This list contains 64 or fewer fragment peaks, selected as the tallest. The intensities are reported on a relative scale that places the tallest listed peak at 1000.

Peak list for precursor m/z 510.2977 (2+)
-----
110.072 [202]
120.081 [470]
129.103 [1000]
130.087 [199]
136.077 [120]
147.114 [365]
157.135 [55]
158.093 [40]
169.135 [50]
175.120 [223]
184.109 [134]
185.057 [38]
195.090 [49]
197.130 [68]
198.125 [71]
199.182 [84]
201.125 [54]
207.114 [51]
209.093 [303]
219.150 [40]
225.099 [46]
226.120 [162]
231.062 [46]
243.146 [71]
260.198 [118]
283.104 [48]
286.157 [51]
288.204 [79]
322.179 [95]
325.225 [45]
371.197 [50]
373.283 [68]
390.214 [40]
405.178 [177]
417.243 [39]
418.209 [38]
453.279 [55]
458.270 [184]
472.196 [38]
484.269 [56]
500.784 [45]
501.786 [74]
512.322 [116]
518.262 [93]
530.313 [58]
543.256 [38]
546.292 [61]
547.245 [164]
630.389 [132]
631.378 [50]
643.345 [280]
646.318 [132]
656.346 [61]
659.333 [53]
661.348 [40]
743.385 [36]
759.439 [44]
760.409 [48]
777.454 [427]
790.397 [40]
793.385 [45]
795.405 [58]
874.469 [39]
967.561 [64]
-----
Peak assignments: 147.114 y1 +K, 260.198 y2 +L, 373.283 y3 +L, 630.389 y5 +EQ, 777.454 y6 +F, 453.279 y7++ +K, 243.146 b2 +NK, 390.214 b3 +F, 760.409 b6 +EQL, 129.103 y1-H2O, 130.087 y1-NH3, 759.439 y6-H2O, 226.120 b2-NH3, 501.786 precursor-NH3++, 371.197 int EQL, 405.178 int FEQ, 518.262 int FEQL, 120.081 imm. F
Assignment: NKFEQLLK
Match probability: 99%
Runners-up: -
PTMs: none | Formula: C47H78N12O13 | Mass error: -0.3 ppm | Matched intensity: 49% | Bonds covered: 6 of 7 | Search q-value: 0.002

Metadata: The digestion used trypsin. Peptides were fragmented with HCD.